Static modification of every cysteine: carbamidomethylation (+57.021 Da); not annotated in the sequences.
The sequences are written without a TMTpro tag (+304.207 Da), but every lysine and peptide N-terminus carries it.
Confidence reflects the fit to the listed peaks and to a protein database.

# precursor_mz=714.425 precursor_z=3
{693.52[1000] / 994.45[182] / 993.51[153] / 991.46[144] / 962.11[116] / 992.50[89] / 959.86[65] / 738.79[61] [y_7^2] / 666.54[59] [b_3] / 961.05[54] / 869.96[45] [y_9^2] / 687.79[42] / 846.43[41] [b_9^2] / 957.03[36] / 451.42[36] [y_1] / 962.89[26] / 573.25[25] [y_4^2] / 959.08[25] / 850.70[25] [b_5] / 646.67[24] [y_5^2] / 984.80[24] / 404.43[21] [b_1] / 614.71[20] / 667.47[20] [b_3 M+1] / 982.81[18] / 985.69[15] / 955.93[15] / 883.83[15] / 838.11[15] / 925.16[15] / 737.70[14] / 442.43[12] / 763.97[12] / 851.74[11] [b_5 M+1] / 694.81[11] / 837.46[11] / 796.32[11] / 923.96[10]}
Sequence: VFDAIM(+15.99)NFKK
Posterior probability: 90%
Modifications: oxidation on M6 | Cleavages seen: 5 of 9 | Protein's organism: Homo sapiens | Observed mass: 2140.253 Da | Stretches of unproven order: F2-D3, A4-I5, N7-K9

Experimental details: The material is from Homo sapiens. Proteins were subjected to digestion with trypsin. Fragmentation was carried out by CID, with Orbitrap Eclipse as the instrument. Fragments were measured at unit resolution, so match them within 0.5 m/z.